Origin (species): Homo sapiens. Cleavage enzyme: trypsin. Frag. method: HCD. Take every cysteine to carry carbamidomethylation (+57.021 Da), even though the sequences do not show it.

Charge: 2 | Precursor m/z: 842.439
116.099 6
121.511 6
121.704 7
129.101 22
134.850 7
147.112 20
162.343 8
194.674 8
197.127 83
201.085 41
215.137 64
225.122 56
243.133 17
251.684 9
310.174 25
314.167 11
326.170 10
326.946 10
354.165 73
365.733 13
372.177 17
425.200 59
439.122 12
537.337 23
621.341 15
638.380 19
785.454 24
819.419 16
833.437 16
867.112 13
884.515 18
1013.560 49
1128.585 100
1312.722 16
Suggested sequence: ELEALDEVFTKVYK
Posterior probability: 0.99
Formula: C78H122N16O25; Theoretical neutral mass: 1682.8767 Da; Species: Homo sapiens; Precursor neutral mass: 1682.863 Da; Order not fixed by the main ion series: E1-L2, K11-V12
Marked peaks: [(129.101, "y1-H2O"), (147.112, "y1"), (201.085, "internal EA"), (215.137, "a2"), (225.122, "b2-H2O"), (243.133, "b2"), (310.174, "y2"), (314.167, "internal LEA"), (354.165, "b3-H2O"), (372.177, "b3"), (425.200, "b4-H2O"), (537.337, "y4"), (621.341, "y10²⁺"), (638.380, "y5"), (785.454, "y6"), (833.437, "parent-H2O²⁺"), (884.515, "y7"), (1013.560, "y8"), (1128.585, "y9"), (1312.722, "y11")]